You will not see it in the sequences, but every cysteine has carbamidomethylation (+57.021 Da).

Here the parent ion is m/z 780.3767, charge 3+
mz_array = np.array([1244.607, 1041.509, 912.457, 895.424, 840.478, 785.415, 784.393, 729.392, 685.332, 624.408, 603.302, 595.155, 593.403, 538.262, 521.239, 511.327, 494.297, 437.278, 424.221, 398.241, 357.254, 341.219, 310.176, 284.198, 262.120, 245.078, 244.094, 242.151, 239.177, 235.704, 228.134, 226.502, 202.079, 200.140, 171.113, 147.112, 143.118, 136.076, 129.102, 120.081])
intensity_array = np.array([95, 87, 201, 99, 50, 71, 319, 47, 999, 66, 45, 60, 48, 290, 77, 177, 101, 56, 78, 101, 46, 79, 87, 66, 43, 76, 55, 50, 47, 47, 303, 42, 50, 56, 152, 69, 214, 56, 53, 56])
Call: GILNIINEDNSDEQVFNNYK
ID confidence: very high, 99%
Formula: C101H155N27O37
Monoisotopic mass: 2338.1077 Da
Error: +0.2 ppm
Bond coverage: 13 of 19
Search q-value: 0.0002
Protein's organism: Trichoplusia ni
Measured neutral mass: 2338.108 Da
Residues the ladder does not order: G1-I2, N7-D12
Peak assignments: 147.112 (y1 +K); 310.176 (y2 +Y); 424.221 (y3 +N); 538.262 (y4 +N); 685.332 (y5 +F); 784.393 (y6 +V); 912.457 (y7 +Q); 1041.509 (y8 +E); 171.113 (b2 +GI); 284.198 (b3 +L); 398.241 (b4 +N); 511.327 (b5 +I); 624.408 (b6 +I); 129.102 (y1-H2O); 521.239 (y4-NH3); 895.424 (y7-NH3); 494.297 (b5-NH3); 143.118 (a2); 200.140 (int(LN-CO)); 228.134 (int(LN)); 244.094 (int(NE)); 245.078 (int(ED)); 262.120 (int(FN)); 341.219 (int(ILN)); 120.081 (immonium F); 136.076 (immonium Y)

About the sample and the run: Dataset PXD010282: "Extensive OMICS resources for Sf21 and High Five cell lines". The study covers Spodoptera frugiperda and Trichoplusia ni. Experimental condition: strain: High Five; material: cells; extract: tryptic peptides, high pH reversed-phase prefractionated; method: MaxQuant Andromeda peak list, HCD FTMS. Digestion protease: trypsin. Fragments with a clear isotope pattern were recalculated as singly charged ions.